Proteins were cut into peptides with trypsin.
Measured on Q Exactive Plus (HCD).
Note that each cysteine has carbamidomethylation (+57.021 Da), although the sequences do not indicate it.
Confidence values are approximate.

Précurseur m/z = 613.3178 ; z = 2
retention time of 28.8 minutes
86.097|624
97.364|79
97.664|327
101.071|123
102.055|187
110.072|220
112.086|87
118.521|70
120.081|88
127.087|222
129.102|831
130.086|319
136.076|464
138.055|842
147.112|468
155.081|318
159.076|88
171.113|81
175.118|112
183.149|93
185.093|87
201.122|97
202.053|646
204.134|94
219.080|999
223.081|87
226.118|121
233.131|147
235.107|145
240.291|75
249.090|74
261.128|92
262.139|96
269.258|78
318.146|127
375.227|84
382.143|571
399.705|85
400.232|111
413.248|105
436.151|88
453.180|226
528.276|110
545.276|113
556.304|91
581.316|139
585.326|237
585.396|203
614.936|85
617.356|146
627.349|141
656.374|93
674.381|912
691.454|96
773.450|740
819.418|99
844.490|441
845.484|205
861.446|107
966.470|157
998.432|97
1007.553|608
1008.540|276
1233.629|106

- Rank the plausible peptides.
  * AM[Oxidation]YAVGGGKLN[Deamidated]K	high, 99%

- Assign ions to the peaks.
    147.112 y1
  262.139 y2
  375.227 y3
  617.356 y6
  674.381 y7
  773.450 y8
  844.490 y9
  1007.553 y10
  219.080 b2
  382.143 b3
  453.180 b4
  129.102 y1-H2O
  130.086 y1-NH3
  155.081 b2-CH4SO
  318.146 b3-CH4SO
  581.316 parent-CH4SO^2
  171.113 internal-AV
  235.107 internal-YA
  86.097 imm(L/I)
  136.076 imm(Y)